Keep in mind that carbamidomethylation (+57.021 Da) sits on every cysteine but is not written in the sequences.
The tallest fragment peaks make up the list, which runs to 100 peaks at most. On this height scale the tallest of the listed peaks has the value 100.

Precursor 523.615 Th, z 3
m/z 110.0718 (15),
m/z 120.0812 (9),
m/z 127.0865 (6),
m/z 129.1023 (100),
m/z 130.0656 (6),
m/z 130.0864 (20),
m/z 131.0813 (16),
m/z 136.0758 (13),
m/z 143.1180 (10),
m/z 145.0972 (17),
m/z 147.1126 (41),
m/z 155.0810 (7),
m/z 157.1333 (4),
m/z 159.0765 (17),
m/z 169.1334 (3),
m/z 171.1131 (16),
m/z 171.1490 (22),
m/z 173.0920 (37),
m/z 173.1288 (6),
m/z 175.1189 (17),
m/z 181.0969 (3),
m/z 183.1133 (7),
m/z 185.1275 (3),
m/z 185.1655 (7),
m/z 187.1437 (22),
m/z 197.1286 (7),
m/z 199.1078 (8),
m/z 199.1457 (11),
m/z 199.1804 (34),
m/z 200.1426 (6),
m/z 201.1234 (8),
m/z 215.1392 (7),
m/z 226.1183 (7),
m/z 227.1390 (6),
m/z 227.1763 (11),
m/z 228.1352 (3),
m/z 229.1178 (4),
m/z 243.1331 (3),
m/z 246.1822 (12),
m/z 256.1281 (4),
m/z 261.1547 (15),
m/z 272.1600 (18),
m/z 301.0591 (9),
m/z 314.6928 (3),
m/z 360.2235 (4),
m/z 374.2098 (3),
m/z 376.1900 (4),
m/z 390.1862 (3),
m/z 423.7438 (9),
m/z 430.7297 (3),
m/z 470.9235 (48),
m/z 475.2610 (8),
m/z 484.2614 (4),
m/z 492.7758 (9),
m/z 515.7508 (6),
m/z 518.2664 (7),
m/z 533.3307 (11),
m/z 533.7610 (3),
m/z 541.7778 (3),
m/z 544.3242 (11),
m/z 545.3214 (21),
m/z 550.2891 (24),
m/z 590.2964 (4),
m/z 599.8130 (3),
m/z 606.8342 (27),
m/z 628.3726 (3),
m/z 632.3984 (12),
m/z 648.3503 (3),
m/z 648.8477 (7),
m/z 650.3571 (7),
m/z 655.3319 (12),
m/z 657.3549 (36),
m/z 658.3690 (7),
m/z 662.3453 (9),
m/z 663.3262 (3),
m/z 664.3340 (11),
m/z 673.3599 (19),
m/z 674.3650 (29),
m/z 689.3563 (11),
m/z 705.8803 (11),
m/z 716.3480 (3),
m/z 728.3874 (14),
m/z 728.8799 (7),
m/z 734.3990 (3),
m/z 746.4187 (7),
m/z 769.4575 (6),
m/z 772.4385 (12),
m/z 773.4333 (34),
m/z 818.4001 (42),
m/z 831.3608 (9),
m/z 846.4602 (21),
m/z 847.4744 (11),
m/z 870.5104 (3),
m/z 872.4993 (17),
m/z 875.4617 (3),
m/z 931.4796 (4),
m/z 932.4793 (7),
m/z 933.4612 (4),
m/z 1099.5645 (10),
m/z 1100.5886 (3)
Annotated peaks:
ion	m/z
y1 +K	147.1126
y2 +V	246.1822
y3^2 +V	173.1288
y5 +ST	533.3307
y6 +V	632.3984
y7 +H	769.4575
y8 +T	870.5104
y9^2 +N	492.7758
y10 +D	1099.5645
y10^2	550.2891
y11^2 +L	606.8342
y12^2 +T	657.3549
y13^2 +P	705.8803
y13^3	470.9235
y14^2 +G	734.3990
b2 +TG	159.0765
b3 +P	256.1281
y1-H2O	129.1023
y1-NH3	130.0864
y4-NH3^2	215.1392
y9-NH3^2	484.2614
y10-NH3^2	541.7778
y12-H2O^2	648.3503
y12-NH3^2	648.8477
a2	131.0813
a3	228.1352
immonium H	110.0718
Assignment: TGPTLDNTHVSTVVK
Estimated confidence: 99%
Molecular formula: C67H113N19O24; Monoisotopic mass: 1567.8206 Da; Share of listed intensity explained: 38%; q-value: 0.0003; Order not shown by the fragments: S11-T12

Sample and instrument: The enzyme used for digestion was trypsin. Which instrument? Q Exactive HF.